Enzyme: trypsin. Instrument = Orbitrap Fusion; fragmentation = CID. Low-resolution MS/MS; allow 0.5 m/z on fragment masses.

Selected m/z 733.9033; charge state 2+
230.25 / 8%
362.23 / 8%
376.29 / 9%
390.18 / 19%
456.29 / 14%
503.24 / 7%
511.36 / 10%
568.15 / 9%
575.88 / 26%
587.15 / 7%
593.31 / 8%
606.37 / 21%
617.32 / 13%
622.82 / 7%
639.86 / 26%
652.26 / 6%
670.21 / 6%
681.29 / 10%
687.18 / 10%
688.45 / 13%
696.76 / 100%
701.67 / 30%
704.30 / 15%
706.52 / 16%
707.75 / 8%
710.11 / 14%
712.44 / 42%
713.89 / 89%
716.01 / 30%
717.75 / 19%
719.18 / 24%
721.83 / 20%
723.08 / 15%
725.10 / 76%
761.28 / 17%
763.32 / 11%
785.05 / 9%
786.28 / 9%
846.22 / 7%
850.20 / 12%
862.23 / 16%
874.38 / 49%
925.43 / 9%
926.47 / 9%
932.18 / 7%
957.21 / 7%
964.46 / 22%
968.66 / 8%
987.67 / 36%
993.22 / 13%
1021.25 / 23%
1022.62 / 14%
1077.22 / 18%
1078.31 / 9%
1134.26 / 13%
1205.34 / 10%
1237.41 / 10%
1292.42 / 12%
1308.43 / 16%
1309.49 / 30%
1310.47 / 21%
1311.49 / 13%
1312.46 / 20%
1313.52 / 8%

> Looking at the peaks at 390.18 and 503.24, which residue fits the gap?
The spacing comes out at 113.06. That corresponds to leucine or isoleucine (L/I), residue mass 113.08.

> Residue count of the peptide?
Peptide length = 11 residues.

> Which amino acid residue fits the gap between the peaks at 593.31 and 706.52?
The gap equals 113.21 and corresponds to leucine or isoleucine (L/I), which has a residue mass of 113.08.

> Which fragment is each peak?
362.23 = a(1), 390.18 = b(1), 503.24 = b(2), 593.31 = y(5), 617.32 = b(3), 687.18 = b(4)-NH3, 704.30 = b(4), 706.52 = y(6), 725.10 = precursor-H2O^2, 761.28 = b(5), 763.32 = y(7), 874.38 = b(6), 964.46 = y(9), 987.67 = b(7)

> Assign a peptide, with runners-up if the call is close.
(tmt)-C(cam)LNSGLLFASR (0.99)

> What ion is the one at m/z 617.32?
The ion b(3) accounts for m/z 617.32: the first 3 residues (CLN), charge 1+.

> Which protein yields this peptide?
Sphingomyelin phosphodiesterase 3 (SMPD3, Q9NY59), residues 402 to 412.

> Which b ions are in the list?
b1, b2, b3, b4, b5, b6 and b7.

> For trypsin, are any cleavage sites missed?
Zero missed sites.